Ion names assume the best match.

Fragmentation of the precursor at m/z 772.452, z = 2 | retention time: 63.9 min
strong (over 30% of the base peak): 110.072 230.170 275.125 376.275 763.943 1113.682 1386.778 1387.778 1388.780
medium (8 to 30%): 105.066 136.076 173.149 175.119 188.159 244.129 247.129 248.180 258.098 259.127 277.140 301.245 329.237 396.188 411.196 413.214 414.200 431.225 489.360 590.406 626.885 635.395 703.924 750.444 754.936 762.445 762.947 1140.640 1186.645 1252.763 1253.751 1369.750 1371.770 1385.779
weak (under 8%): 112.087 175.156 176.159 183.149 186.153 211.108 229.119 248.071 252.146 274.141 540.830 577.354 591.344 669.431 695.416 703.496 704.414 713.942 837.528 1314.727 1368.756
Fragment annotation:
376.275,y1
489.360,y2
590.406,y3
703.496,y4
1113.682,y8
635.395,y9(2+)
703.924,y10(2+)
275.125,b2
431.225,b3
1252.763,y9-NH3
626.885,y9-NH3(2+)
695.416,y10-NH3(2+)
413.214,b3-H2O
414.200,b3-NH3
247.129,a2
763.943,p-NH3(2+)
411.196,int. PGQQ
110.072,Imm-H
112.087,Imm-R-NH3
230.170,intact tag
Likeliest peptide: HHRPGQQITLK(+229.16) (confidence 99%)
Modified residues: a TMT 6/10/11-plex tag on K11 | Molecular formula: C65[13C]4H115N22[15N]O17 | Monoisotopic mass: 1542.8946 Da | Bonds covered: 7 of 10 | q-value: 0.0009 | Order taken from the database: P4-Q7

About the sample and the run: The origin of the sample is Bos taurus. The sample: material: serum. Digestion enzyme: trypsin. Instrument used: Q Exactive.